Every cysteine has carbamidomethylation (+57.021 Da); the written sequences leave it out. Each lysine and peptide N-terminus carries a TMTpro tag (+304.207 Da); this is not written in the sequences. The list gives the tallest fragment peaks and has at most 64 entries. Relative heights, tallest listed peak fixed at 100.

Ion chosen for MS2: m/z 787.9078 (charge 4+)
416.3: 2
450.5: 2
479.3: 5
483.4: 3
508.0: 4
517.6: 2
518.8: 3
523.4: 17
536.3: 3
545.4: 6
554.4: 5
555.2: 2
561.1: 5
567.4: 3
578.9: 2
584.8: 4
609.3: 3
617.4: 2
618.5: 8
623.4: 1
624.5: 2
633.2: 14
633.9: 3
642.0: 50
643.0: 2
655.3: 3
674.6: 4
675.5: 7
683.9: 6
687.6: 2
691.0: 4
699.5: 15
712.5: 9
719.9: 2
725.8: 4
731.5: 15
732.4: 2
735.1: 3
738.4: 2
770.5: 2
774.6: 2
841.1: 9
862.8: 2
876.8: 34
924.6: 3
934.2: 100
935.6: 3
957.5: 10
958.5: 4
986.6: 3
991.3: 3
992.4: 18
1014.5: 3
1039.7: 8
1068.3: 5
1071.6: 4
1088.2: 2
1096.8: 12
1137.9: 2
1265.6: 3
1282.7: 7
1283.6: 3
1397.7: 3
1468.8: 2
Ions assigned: {"416.3": "y3", "479.3": "y8++", "483.4": "b3++", "508.0": "y9++", "518.8": "b4++", "536.3": "y10++", "545.4": "y4", "554.4": "b5++", "618.5": "b6++", "633.2": "y12-H2O++ or y12-NH3++", "642.0": "y12++", "675.5": "b7++", "699.5": "y13++", "731.5": "y6", "732.4": "y6 M+1", "735.1": "y14++", "841.1": "b9++", "876.8": "b10++", "934.2": "b11++", "957.5": "y8", "958.5": "y8 M+1", "1014.5": "y9", "1039.7": "b13++", "1068.3": "b14++", "1071.6": "y10", "1096.8": "b15++", "1265.6": "y12-NH3", "1282.7": "y12", "1283.6": "y12 M+1", "1397.7": "y13", "1468.8": "y14"}
First choice: KIDAAQNW[Dioxidation]LADPNGGPEGEEQIR
Estimated confidence: 85%
Not ruled out: other (prob. 15%)
Modified residues: dioxidation on W8
Formula: C123[13C]14H216N34[15N]4O46
Theoretical neutral mass: 3147.6082 Da
Mass error: -1.9 ppm
Share of listed intensity explained: 74%
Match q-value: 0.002
Protein's organism: Homo sapiens
Neutral mass: 3147.602 Da

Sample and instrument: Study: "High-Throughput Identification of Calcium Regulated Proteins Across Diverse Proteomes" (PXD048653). The sample was prepared from Homo sapiens. Recorded for this sample: strain: HEK293T; material: cell lysate, soluble fraction after heating; treatment: thermal gradient 42-62 °C (PISA); fraction: 3. The digest was prepared with trypsin. Mass spectrometer Orbitrap Eclipse, fragmentation CID. Fragments were measured at unit resolution, so match them within 0.5 m/z.